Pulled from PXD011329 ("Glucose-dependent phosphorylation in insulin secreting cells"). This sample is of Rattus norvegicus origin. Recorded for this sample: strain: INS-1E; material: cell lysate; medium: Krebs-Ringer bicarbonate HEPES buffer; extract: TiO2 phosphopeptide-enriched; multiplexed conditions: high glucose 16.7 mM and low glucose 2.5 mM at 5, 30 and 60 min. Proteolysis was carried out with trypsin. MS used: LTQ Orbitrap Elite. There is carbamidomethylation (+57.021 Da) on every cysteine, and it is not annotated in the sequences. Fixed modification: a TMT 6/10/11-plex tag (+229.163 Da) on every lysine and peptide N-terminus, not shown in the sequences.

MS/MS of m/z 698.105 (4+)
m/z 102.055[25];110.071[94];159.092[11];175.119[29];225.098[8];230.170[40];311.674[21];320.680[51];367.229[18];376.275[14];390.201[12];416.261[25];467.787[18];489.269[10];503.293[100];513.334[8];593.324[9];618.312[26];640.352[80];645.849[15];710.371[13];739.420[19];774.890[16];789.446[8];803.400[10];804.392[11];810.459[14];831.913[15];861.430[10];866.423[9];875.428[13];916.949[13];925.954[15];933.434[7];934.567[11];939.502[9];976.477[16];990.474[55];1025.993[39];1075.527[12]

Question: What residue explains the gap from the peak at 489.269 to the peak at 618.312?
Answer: Peak-to-peak difference 129.043; matches glutamate (E), residue mass 129.043.

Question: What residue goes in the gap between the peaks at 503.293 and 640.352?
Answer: The interval measures 137.059 and matches histidine (H), residue mass 137.059.

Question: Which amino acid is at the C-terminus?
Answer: Residue: arginine (R).

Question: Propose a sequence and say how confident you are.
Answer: CVEWEKEEGGSTEAVHSGLAR
Assignment confidence: 99%

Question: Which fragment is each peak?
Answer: 102.06 -> E immonium, 110.07 -> H immonium, 159.09 -> W immonium, 175.12 -> y1, 225.10 -> internal-HS, 230.17 -> intact tag, 311.67 -> y6-H2O++, 320.68 -> y6++, 390.20 -> b1, 416.26 -> y4, 489.27 -> b2, 503.29 -> y5, 618.31 -> b3, 640.35 -> y6, 645.85 -> b6++, 710.37 -> b7++, 739.42 -> y7, 774.89 -> b8++, 803.40 -> b9++, 804.39 -> b4, 810.46 -> y8, 831.91 -> b10++, 866.42 -> b11-H2O++, 875.43 -> b11++, 916.95 -> b12-H2O++, 925.95 -> b12++, 933.43 -> b5, 939.50 -> y9, 990.47 -> b13++, 1025.99 -> b14++, 1075.53 -> b15++